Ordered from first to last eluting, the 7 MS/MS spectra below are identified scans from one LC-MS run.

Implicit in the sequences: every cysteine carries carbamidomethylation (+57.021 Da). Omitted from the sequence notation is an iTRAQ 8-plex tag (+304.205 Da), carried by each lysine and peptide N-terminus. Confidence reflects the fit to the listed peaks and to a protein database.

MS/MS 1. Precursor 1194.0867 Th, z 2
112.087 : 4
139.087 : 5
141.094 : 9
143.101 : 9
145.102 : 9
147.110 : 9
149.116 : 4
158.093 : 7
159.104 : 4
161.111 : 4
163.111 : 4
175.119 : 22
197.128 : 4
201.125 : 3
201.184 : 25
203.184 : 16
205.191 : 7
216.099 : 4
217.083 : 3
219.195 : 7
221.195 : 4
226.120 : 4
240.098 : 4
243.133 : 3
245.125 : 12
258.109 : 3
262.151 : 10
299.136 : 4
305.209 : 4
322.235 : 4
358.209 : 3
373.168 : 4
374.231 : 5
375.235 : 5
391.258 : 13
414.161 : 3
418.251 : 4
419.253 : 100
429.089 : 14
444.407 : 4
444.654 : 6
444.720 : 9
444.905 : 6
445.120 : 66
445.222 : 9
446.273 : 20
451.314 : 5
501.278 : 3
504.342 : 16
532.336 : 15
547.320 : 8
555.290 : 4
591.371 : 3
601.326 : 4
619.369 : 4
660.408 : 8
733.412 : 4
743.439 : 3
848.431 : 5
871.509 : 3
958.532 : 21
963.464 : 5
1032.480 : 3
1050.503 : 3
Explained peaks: 175.12 (y1); 262.15 (y2); 375.24 (y3); 446.27 (y4); 547.32 (y5); 660.41 (y6); 419.25 (b1); 532.34 (b2); 619.37 (b3); 733.41 (b4); 848.43 (b5); 963.46 (b6); 1050.50 (b7); 158.09 (y1-NH3); 245.13 (y2-NH3); 358.21 (y3-NH3); 743.44 (y7-CH4SO); 871.51 (y8-CH4SO); 958.53 (y9-CH4SO); 1032.48 (b7-H2O); 391.26 (a1); 504.34 (a2); 591.37 (a3); 201.13 (int(LS)); 216.10 (int(SQ)); 217.08 (int(TD)); 112.09 (imm R-NH3); 305.21 (cleaved tag)
Likeliest peptide: NLSNDDSVTDSQM[Oxidation]LTAISR (confidence 99%)
Monoisotopic mass: 2386.1589 Da
Explained intensity: 52%

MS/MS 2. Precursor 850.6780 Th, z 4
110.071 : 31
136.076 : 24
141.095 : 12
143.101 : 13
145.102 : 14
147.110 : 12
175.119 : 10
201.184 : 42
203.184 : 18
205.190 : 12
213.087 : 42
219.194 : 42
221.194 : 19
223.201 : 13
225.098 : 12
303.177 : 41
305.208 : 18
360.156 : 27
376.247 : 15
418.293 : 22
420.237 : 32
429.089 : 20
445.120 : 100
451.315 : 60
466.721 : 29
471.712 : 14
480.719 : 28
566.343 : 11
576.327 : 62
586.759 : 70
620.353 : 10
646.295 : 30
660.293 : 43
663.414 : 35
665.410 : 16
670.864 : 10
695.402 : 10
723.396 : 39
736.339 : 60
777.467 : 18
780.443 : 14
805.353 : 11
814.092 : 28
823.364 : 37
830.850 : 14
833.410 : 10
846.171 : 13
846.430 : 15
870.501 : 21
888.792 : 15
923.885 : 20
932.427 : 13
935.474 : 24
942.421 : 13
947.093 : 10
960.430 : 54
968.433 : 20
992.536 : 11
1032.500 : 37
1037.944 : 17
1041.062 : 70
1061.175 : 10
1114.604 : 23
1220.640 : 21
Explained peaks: 451.32 (y1); 566.34 (y2); 665.41 (y3); 780.44 (y4); 663.41 (y6²⁺); 777.47 (y8²⁺); 870.50 (y10²⁺); 992.54 (y12²⁺); 1041.06 (y13²⁺); 1114.60 (y14²⁺); 1220.64 (y16²⁺); 814.09 (y16³⁺); 888.79 (y18³⁺); 420.24 (b1); 736.34 (b5); 823.36 (b6); 960.43 (b7); 480.72 (b7²⁺); 586.76 (b9²⁺); 660.29 (b10²⁺); 830.85 (b13²⁺); 923.89 (b15²⁺); 1037.94 (b17²⁺); 805.35 (b6-H2O); 942.42 (b7-H2O); 471.71 (b7-H2O²⁺); 932.43 (a7); 846.17 (precursor-H2O⁴⁺); 846.43 (precursor-NH3⁴⁺); 213.09 (int(PD)); 225.10 (int(SH)); 360.16 (int(PDF)); 110.07 (imm H); 305.21 (cleaved tag)
Likeliest peptide: DGSGDSHPDFPEDADIDLKDVDK (confidence 99%)
Monoisotopic mass: 3398.6882 Da
Explained intensity: 56%

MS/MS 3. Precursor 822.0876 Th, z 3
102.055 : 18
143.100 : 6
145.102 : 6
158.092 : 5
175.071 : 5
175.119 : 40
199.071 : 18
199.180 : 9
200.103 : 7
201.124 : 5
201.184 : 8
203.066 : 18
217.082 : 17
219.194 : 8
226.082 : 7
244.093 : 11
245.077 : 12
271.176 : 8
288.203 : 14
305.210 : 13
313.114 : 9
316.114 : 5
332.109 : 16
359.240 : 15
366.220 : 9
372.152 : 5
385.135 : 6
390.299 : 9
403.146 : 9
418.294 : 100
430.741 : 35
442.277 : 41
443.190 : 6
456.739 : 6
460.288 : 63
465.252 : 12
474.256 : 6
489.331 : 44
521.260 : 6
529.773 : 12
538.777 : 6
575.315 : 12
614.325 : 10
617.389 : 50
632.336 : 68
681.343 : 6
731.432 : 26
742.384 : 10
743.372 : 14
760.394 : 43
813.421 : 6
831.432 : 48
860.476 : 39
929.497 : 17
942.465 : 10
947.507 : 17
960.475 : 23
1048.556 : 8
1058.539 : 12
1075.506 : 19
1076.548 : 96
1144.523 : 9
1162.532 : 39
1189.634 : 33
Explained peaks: 175.12 (y1); 288.20 (y2); 359.24 (y3); 460.29 (y4); 575.32 (y5); 632.34 (y6); 760.39 (y7); 831.43 (y8); 960.48 (y9); 1075.51 (y10); 1162.53 (y11); 418.29 (b1); 489.33 (b2); 617.39 (b3); 731.43 (b4); 860.48 (b5); 947.51 (b6); 1076.55 (b7); 1189.63 (b8); 158.09 (y1-NH3); 271.18 (y2-NH3); 442.28 (y4-H2O); 614.33 (y6-H2O); 742.38 (y7-H2O); 743.37 (y7-NH3); 813.42 (y8-H2O); 942.47 (y9-H2O); 1144.52 (y11-H2O); 929.50 (b6-H2O); 1058.54 (b7-H2O); 390.30 (a1); 1048.56 (a7); 175.07 (int(SD-CO)); 199.07 (int(ES-H2O)); 200.10 (int(AQ)); 201.12 (int(IS)); 203.07 (int(SD)); 217.08 (int(ES)); 226.08 (int(NE-H2O)); 244.09 (int(NE)); 245.08 (int(DE)); 316.11 (int(DEA)); 332.11 (int(SDE)); 372.15 (int(QNE)); 403.15 (int(SDEA)); 443.19 (int(AQNE)); 102.06 (imm E); 305.21 (cleaved tag)
Likeliest peptide: IAQNESELISDEAQGDTALR (confidence 99%)
Monoisotopic mass: 2463.2396 Da
Explained intensity: 88%

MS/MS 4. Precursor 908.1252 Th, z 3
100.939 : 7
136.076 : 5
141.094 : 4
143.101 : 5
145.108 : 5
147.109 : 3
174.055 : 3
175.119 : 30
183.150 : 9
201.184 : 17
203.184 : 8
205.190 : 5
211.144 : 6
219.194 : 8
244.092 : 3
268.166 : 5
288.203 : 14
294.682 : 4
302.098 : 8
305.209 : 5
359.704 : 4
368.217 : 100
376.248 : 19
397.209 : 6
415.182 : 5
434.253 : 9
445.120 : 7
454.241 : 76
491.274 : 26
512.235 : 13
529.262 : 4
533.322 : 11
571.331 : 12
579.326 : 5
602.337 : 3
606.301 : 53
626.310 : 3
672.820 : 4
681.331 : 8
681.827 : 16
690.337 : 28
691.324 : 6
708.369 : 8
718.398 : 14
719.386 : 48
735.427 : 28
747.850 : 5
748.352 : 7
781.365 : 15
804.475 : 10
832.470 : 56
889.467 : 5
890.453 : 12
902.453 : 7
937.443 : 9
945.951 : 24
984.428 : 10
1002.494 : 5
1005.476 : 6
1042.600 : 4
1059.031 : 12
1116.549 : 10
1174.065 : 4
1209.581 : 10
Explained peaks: 175.12 (y1); 288.20 (y2); 294.68 (y5²⁺); 735.43 (y6); 368.22 (y6²⁺); 454.24 (y8²⁺); 626.31 (y11²⁺); 690.34 (y12²⁺); 747.85 (y13²⁺); 945.95 (y17²⁺); 1002.49 (y18²⁺); 1059.03 (y19²⁺); 1116.55 (y20²⁺); 1174.07 (y21²⁺); 376.25 (b1); 491.27 (b2); 606.30 (b3); 719.39 (b4); 832.47 (b5); 1042.60 (b7); 571.33 (y5-NH3); 718.40 (y6-NH3); 359.70 (y6-NH3²⁺); 889.47 (y8-H2O); 890.45 (y8-NH3); 1005.48 (y9-NH3); 681.33 (y12-H2O²⁺); 681.83 (y12-NH3²⁺); 937.44 (y17-NH3²⁺); 1209.58 (b20-NH3²⁺); 804.48 (a5); 902.45 (precursor-NH3³⁺); 183.15 (int(LP-CO)); 211.14 (int(LP)); 244.09 (int(DQ)); 268.17 (int(PLG)); 302.10 (int(GED)); 397.21 (int(PLGE)); 415.18 (int(LGED)); 512.24 (int(PLGED)); 305.21 (cleaved tag); 748.35 (y13²⁺ M+1)
Likeliest peptide: ADDLLPLGEDQTQDGDFGSRLR (confidence 99%)
Monoisotopic mass: 2721.3513 Da
Explained intensity: 83%

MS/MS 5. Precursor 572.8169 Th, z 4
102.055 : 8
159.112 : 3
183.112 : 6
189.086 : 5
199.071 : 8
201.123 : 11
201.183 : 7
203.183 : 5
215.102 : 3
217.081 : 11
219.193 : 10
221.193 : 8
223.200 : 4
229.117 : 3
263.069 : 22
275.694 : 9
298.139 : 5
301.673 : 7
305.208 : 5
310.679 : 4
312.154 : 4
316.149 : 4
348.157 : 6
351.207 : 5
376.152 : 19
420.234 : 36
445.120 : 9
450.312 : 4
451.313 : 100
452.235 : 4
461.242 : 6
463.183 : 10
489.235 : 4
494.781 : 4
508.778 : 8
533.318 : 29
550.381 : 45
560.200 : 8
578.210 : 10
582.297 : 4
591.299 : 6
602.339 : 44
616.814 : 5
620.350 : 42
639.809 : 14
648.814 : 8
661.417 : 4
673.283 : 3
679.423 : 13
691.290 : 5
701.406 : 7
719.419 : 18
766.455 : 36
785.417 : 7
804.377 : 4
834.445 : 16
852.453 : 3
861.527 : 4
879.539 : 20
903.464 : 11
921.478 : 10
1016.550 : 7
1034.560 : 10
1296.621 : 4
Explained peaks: 451.31 (y1); 550.38 (y2); 275.69 (y2²⁺); 679.42 (y3); 766.46 (y4); 879.54 (y5); 785.42 (y11²⁺); 420.23 (b1); 533.32 (b2); 620.35 (b3); 719.42 (b4); 834.45 (b5); 921.48 (b6); 1034.56 (b7); 1296.62 (b9); 661.42 (y3-H2O); 861.53 (y5-H2O); 602.34 (b3-H2O); 701.41 (b4-H2O); 903.46 (b6-H2O); 1016.55 (b7-H2O); 183.11 (int(LS-H2O)); 189.09 (int(SE-CO)); 199.07 (int(SE-H2O)); 201.12 (int(LS)); 215.10 (int(VD)); 217.08 (int(SE)); 229.12 (int(DI)); 263.07 (int(M[Oxidation]D)); 298.14 (int(DSL-H2O)); 316.15 (int(DSL)); 348.16 (int(SLM[Oxidation])); 376.15 (int(LM[Oxidation]D)); 463.18 (int(DSLM[Oxidation])); 489.24 (int(LM[Oxidation]DI)); 102.06 (imm E); 305.21 (cleaved tag)
Likeliest peptide: DLSVDSLM[Oxidation]DILSEVK (confidence 99%)
Monoisotopic mass: 2287.2442 Da
Explained intensity: 79%

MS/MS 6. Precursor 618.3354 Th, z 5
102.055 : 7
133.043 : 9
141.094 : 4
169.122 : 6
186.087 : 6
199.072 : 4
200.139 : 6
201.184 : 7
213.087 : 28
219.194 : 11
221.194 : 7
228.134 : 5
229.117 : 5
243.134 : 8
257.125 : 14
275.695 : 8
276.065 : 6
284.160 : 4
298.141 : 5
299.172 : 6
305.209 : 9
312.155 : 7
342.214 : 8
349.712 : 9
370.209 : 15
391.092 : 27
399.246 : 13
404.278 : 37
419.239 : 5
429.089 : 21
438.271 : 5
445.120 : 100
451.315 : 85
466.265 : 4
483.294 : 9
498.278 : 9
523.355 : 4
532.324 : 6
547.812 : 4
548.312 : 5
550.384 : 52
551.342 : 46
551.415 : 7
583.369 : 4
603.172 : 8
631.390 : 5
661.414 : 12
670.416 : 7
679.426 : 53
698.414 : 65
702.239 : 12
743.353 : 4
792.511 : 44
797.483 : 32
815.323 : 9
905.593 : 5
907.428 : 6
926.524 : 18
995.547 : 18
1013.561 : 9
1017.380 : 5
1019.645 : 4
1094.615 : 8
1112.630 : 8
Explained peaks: 451.32 (y1); 550.38 (y2); 275.70 (y2²⁺); 679.43 (y3); 792.51 (y4); 905.59 (y5); 404.28 (b1); 551.34 (b2); 698.41 (b3); 797.48 (b4); 926.52 (b5); 1013.56 (b6); 1112.63 (b7); 661.41 (y3-H2O); 995.55 (b6-H2O); 1094.62 (b7-H2O); 523.36 (a2); 670.42 (a3); 186.09 (int(AN)); 200.14 (int(NI-CO)); 213.09 (int(DP)); 228.13 (int(NI)); 229.12 (int(VE)); 243.13 (int(LE)); 257.13 (int(AAN)); 276.07 (int(CD)); 299.17 (int(ANI)); 312.16 (int(PDV)); 370.21 (int(IAAN)); 391.09 (int(CDD)); 102.06 (imm E); 133.04 (imm C(cam)); 305.21 (cleaved tag)
Likeliest peptide: VFFVESVCDDPDVIAANILEVK (confidence 99%)
Monoisotopic mass: 3086.6459 Da
Explained intensity: 68%

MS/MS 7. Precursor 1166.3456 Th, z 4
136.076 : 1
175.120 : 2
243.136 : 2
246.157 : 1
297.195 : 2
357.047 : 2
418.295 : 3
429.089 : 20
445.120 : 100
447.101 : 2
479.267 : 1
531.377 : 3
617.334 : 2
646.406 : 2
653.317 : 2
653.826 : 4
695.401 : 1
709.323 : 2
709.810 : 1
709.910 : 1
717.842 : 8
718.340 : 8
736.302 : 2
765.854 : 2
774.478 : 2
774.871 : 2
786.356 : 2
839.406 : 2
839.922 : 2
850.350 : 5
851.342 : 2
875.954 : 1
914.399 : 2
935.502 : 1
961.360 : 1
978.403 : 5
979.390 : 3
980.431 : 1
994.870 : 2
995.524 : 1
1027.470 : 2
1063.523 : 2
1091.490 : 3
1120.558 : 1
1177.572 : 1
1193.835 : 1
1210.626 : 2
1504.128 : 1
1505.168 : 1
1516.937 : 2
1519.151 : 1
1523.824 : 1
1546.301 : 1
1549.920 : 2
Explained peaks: 175.12 (y1); 246.16 (y2); 736.30 (y6); 850.35 (y7); 978.40 (y8); 1091.49 (y9); 418.30 (b1); 531.38 (b2); 646.41 (b3); 774.48 (b4); 1063.52 (b6); 1177.57 (b7); 786.36 (y7-CH4SO); 914.40 (y8-CH4SO); 961.36 (y8-NH3); 136.08 (imm Y); 851.34 (y7 M+1); 979.39 (y8 M+1)
Likeliest peptide: LLDQCENQELEAPGGIATPPVYGQLLALYLLQNDM[Oxidation]NNAR (confidence 90%)
Monoisotopic mass: 4661.3412 Da
Explained intensity: 18%

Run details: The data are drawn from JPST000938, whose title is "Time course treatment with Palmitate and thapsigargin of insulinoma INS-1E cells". The analysed material came from Rattus rattus. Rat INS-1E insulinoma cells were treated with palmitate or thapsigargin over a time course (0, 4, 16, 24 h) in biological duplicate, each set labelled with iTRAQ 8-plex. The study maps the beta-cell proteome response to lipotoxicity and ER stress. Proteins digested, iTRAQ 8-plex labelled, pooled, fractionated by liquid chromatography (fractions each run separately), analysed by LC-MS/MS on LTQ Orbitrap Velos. The sample: material: INS-1E insulinoma cells; strain: INS-1E. Digestion: trypsin. Mass spectrometer: LTQ Orbitrap Velos. Fragmentation method: HCD.